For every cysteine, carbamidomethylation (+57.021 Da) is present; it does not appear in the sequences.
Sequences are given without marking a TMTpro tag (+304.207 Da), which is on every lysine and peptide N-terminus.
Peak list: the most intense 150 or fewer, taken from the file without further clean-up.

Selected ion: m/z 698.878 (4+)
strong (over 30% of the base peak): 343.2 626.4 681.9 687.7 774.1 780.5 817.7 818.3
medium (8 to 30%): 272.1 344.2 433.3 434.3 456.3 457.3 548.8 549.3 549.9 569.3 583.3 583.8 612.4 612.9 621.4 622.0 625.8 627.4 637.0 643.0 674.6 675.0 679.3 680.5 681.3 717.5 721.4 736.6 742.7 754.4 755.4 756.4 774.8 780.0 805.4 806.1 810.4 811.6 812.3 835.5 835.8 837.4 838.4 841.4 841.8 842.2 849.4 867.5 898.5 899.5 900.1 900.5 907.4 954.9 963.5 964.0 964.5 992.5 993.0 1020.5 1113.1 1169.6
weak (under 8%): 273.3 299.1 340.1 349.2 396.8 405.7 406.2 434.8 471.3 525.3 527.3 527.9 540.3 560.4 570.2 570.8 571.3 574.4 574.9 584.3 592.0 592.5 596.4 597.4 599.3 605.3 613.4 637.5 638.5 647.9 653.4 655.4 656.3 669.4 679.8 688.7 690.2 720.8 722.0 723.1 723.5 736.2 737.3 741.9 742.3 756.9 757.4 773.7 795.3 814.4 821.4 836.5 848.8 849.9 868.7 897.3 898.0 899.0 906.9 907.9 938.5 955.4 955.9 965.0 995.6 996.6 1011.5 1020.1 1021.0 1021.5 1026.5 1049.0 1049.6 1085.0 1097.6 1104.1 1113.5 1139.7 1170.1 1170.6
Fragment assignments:
| m/z | ion |
|---|---|
| 272.1 | y2 +PR |
| 343.2 | y3 +A |
| 456.3 | y4 +L |
| 569.3 | y5 +L |
| 626.4 | y6 +G |
| 754.4 | y8 +GA |
| 583.8 | y11++ +WLI |
| 992.5 | y19++ |
| 433.3 | b1 +Q |
| 596.4 | b2 +Y |
| 810.4 | b4 +TL |
| 995.6 | b6 +GQ |
| 907.4 | b13++ |
| 1020.5 | b15++ +LI |
| 1169.6 | b19++ |
| 669.4 | a3 |
| 434.3 | y9++ or b5++ |
| 867.5 | y9 or b5 |
| 963.5 | y18++ or b14++ |
| 457.3 | y4 iso1 |
| 570.2 | y5 iso1 |
| 627.4 | y6 iso1 |
| 996.6 | b6 iso1 |
Proposed sequence: QYTLGQTSQEADWLIGAGLLAPR (confidence 0.99)
Modifications: only the fixed ones
Calculated mass: 2791.4829 Da
Share of listed intensity explained: 21%
Backbone bonds with an ion: 12 of 22
From protein: Neutral metalloproteinase (KY5_2644, A0A291Q7R8)
Species: Streptomyces formicae
Precursor neutral mass: 2791.483 Da
Order not shown by the fragments: T3-L4, G5-Q6, T7-D12, G16-A17, P22-R23

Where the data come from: The sample analysed here came from Streptomyces formicae. Conditions of this sample: material: whole-cell biomass; medium: SFM agar; time: 5 days growth. The protease here was trypsin. Note that the data were acquired on Orbitrap Eclipse with CID fragmentation. Fragment masses are of low resolution, good to about 0.5 m/z.